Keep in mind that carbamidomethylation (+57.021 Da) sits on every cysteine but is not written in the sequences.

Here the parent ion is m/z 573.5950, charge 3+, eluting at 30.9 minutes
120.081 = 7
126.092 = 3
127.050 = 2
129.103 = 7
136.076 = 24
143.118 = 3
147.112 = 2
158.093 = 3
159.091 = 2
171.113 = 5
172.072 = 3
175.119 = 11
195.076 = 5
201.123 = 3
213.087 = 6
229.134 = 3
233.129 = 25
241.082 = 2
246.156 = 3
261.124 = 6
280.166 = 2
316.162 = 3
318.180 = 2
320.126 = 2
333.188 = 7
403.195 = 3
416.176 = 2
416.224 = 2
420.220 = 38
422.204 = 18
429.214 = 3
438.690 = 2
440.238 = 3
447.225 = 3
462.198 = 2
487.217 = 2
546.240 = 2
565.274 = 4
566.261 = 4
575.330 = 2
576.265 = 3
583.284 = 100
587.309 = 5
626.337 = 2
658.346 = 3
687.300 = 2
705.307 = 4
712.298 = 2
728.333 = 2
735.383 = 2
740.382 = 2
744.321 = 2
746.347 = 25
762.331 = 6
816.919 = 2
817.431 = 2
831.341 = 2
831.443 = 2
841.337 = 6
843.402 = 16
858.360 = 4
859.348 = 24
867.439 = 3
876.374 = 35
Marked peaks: 175.119 -> y1, 246.156 -> y2, 333.188 -> y3, 420.220 -> y4, 583.284 -> y5, 746.347 -> y6, 843.402 -> y7, 422.204 -> y7++, 171.113 -> b1, 318.180 -> b2, 447.225 -> b3, 576.265 -> b4, 705.307 -> b5, 762.331 -> b6, 876.374 -> b7, 438.690 -> b7++, 487.217 -> b8++, 158.093 -> y1-NH3, 316.162 -> y3-NH3, 403.195 -> y4-NH3, 565.274 -> y5-H2O, 566.261 -> y5-NH3, 728.333 -> y6-H2O, 429.214 -> b3-H2O, 687.300 -> b5-H2O, 744.321 -> b6-H2O, 858.360 -> b7-H2O, 859.348 -> b7-NH3, 143.118 -> a1, 172.072 -> internal GN, 233.129 -> internal PY-CO, 261.124 -> internal PY, 120.081 -> imm. F, 136.076 -> imm. Y
Top hit: (+42.01)-KFEEEGNPYYSSAR 90%
Modified residues: acetylation on the N-terminus | Formula: C76H107N19O27 | Calculated mass: 1717.7584 Da | Explained intensity: 83% | Cleavages seen: 13 of 13 | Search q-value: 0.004 | Measured neutral mass: 1717.763 Da

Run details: organism=Homo sapiens. Sample conditions: strain: HepG2; material: cells; genotype: overexpression of Flag/SBP-tagged PHF2; extract: streptavidin affinity pull-down; treatment: bait: Flag/SBP-PHF2. The enzyme used for digestion was trypsin. Fragmentation: HCD; instrument: Q Exactive.